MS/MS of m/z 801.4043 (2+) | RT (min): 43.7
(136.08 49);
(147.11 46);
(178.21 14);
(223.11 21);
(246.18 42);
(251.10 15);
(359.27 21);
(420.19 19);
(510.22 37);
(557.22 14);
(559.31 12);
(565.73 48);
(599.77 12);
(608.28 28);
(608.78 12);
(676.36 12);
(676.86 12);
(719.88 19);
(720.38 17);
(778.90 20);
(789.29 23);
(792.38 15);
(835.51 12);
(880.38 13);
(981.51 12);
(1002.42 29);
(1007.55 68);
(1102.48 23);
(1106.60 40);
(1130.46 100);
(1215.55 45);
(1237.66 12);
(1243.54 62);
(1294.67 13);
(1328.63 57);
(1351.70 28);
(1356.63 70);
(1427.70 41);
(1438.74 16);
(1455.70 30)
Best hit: YSGGMVGDVNQILVK with a sodium ion in place of a proton (+21.982 Da); the site is not settled, 90%
Neutral mass: 1600.794 Da
Ion assignments:
- 136.08: imm. Y
- 147.11: y1
- 223.11: a2
- 246.18: y2
- 251.10: b2
- 359.27: y3
- 676.36: y13(2+)
- 676.86: y13(2+) isotope
- 719.88: y14(2+)
- 789.29: b8
- 1007.55: y9
- 1130.46: b11
- 1215.55: a12
- 1237.66: y11
- 1243.54: b12
- 1294.67: y12
- 1328.63: a13
- 1351.70: y13
- 1356.63: b13
- 1427.70: a14
- 1438.74: y14
- 1455.70: b14

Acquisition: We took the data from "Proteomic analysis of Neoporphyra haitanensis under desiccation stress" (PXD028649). Sample species: Pyropia haitanensis. Sample details: material: thalli; treatment: desiccation to 5% relative water content. Protein digestion was performed with trypsin. For these measurements the instrument was Orbitrap Fusion Lumos and fragmentation was done by HCD.